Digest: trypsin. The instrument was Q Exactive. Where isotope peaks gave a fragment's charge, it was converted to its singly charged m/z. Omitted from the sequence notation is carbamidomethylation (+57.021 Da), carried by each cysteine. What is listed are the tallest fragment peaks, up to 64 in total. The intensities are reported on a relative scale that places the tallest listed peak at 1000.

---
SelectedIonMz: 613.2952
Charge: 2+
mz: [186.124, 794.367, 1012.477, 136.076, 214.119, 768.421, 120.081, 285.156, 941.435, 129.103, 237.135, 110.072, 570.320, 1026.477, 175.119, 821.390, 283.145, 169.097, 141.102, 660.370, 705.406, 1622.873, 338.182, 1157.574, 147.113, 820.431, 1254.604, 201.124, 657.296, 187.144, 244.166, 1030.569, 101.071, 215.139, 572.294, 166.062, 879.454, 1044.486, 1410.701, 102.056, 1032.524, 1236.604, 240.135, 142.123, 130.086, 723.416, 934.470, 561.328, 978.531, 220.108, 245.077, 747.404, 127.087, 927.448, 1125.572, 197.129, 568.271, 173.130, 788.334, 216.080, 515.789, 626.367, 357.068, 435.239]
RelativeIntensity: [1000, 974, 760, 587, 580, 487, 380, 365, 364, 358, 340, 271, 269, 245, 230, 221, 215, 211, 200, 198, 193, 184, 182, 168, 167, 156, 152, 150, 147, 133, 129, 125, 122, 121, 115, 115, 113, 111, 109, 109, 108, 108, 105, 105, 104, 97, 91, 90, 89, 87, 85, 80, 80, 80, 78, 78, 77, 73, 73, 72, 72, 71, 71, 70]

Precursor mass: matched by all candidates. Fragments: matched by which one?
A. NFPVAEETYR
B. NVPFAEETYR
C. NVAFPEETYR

C, i.e. NVAFPEETYR.

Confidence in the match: 0.99
Fragment assignments: 102.056 imm. E | 120.081 imm. F | 136.076 imm. Y | 175.119 y1 | 186.124 a2 | 214.119 b2 | 285.156 b3 | 338.182 y2 | 568.271 y4 | 794.367 y6 | 941.435 y7 | 1012.477 y8